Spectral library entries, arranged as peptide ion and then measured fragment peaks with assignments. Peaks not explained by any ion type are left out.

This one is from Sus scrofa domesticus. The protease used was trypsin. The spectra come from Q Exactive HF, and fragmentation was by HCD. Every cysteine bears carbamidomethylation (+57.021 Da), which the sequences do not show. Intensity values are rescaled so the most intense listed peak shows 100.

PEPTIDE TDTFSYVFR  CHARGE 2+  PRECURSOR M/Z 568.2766
(120.081, 60%) imm F
(136.076, 13%) imm Y
(158.093, 9%) y1-17
(175.119, 43%) y1
(189.087, 47%) a2
(217.082, 88%) b2
(221.129, 40%) internal TF-28
(249.124, 9%) internal TF
(251.104, 7%) internal SY
(300.119, 25%) b3-18
(305.161, 17%) y2-17
(318.134, 13%) b3
(322.188, 17%) y2
(421.257, 22%) y3
(584.318, 34%) y4
(671.352, 100%) y5
(818.420, 43%) y6
(919.467, 45%) y7
Confidence in the match: 0.99

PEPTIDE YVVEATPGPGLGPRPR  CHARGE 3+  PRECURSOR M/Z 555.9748
(136.076, 75%) imm Y
(175.119, 15%) y1
(201.124, 13%) internal VE-28
(229.119, 22%) internal VE
(235.144, 90%) a2
(263.139, 42%) b2
(272.172, 7%) y2
(300.156, 10%) internal VEA
(425.256, 12%) y8^2
(453.769, 9%) y9^2
(493.781, 18%) y10-17^2
(502.294, 100%) y10^2
(552.818, 23%) y11^2
(565.324, 7%) y5-17
(579.331, 7%) y12-18^2
(588.336, 50%) y12^2
(643.851, 17%) y13-18^2
(652.858, 43%) y13^2
(693.387, 10%) y14-18^2
(702.392, 84%) y14^2
(986.553, 12%) y10-17
(1003.577, 12%) y10
Confidence in the match: 0.99

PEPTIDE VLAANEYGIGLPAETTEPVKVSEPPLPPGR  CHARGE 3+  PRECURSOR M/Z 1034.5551
(213.160, 28%) b2
(244.093, 10%) internal NE
(284.197, 26%) b3
(298.139, 12%) internal PAE
(315.131, 7%) internal ANE
(386.167, 9%) internal AANE
(407.157, 7%) internal NEY
(426.246, 41%) y4
(452.250, 15%) b5-17
(581.293, 15%) b6-17
(598.323, 10%) b6
(629.277, 10%) internal PAETTE
(636.386, 7%) y6
(733.436, 100%) y7
(801.380, 8%) b8-17
(852.469, 8%) y16^2
(949.509, 26%) y9
(992.026, 7%) y19-18^2
(1001.037, 89%) y19^2
(1048.580, 22%) y10
(1057.581, 13%) y20^2
(1086.090, 67%) y21^2
(1142.634, 13%) y22^2
(1171.144, 39%) y23^2
(1176.672, 13%) y11
(1252.683, 25%) y24^2
(1372.795, 65%) y13
(1501.839, 11%) y14
(1602.900, 12%) y15
(1703.930, 10%) y16
(2001.075, 31%) y19
Confidence in the match: 0.99